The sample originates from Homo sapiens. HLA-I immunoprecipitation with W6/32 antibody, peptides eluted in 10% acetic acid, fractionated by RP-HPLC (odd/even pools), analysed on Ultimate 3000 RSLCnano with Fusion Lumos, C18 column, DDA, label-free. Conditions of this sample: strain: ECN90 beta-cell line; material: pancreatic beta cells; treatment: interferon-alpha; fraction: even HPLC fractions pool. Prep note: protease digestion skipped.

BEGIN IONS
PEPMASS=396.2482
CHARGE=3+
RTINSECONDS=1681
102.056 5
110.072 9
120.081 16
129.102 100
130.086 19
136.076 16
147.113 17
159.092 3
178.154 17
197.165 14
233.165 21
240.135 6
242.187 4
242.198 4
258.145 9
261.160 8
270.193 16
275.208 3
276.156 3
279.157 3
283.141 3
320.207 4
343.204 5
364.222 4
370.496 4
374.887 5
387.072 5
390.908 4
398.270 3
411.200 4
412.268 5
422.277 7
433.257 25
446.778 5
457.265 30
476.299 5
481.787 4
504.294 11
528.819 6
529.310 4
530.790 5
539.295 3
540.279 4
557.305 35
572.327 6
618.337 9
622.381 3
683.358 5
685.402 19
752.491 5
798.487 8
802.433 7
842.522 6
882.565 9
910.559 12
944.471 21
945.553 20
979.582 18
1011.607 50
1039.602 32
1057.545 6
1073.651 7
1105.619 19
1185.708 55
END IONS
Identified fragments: 147.113: y1, 557.305: y5, 279.157: y5^2, 685.402: y6, 343.204: y6^2, 798.487: y7, 945.553: y8, 242.187: b2, 129.102: y1-H2O, 130.086: y1-NH3, 258.145: y2-NH3, 540.279: y5-NH3, 412.268: b7-H2O^2, 283.141: internal PNA, 411.200: internal PNAQ, 120.081: imm. F
Possible sequences:
1) KIFIKPNAQK | 0.99
Chemical formula: C56H95N15O13
Monoisotopic mass: 1185.7234 Da
Precursor mass error: -0.5 ppm
Explained intensity: 34%
Backbone bonds with an ion: 5 of 9
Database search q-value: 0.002
Source protein: Exosome complex component 10 (EXOSC10, Q01780)
Precursor neutral mass: 1185.723 Da
Order not shown by the fragments: K1-I2, P6-Q9